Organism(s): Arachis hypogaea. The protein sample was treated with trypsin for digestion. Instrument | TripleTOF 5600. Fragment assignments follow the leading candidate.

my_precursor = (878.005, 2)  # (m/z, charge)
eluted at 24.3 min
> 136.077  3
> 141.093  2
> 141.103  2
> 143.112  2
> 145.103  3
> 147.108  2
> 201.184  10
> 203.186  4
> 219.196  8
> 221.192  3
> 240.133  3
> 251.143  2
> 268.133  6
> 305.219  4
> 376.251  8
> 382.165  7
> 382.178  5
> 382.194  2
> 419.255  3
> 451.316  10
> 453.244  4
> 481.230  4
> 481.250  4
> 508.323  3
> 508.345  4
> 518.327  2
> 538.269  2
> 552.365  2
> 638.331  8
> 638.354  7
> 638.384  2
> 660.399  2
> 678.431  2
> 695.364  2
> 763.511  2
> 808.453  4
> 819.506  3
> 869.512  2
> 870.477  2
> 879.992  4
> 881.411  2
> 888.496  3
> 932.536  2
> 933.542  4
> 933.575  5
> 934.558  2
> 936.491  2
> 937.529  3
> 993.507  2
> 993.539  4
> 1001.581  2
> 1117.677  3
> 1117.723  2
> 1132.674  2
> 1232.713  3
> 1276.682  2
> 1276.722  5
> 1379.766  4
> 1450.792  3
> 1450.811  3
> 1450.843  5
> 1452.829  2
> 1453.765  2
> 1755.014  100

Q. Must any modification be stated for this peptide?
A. Yes. To report: an iTRAQ 8-plex tag on the N-terminus and an iTRAQ 8-plex tag on K11.

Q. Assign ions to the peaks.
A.
* 1755.014 = p
* 451.316 = y1
* 376.251 = b1
* 638.354 = b3
* 808.453 = b5
* 993.539 = b7
* 1379.766 = y10
* 1117.677 = y8
* 1232.713 = y9
* 552.365 = y2
* 936.491 = b6
* 695.364 = b4
* 869.512 = p-NH3²⁺

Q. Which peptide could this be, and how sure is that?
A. [iTRAQ8plex]-AFDGLQGPLTK[iTRAQ8plex], 99%

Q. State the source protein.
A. Uncharacterized protein (Ahy_A04g017756, A0A445DBY4), residues 98 to 108 (shared; other genes: 3).